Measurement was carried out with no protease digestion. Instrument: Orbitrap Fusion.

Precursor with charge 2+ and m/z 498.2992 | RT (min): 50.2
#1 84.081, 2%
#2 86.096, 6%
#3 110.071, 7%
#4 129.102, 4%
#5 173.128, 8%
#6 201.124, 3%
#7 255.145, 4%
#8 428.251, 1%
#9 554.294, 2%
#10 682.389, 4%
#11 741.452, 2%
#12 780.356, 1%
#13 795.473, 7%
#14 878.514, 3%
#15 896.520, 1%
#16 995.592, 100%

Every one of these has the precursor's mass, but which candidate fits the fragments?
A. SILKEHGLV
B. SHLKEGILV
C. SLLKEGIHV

Result: C, SLLKEGIHV.

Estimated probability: 0.98
Peak identities: precursor = 995.59, a2 = 173.13, immonium H = 110.07, y7 = 795.47, immonium L/I = 86.10, y2 = 255.15, y6 = 682.39, b8 = 878.51, b2 = 201.12, b7 = 741.45, y5 = 554.29, immonium K-NH3 = 84.08, int(LKEG) = 428.25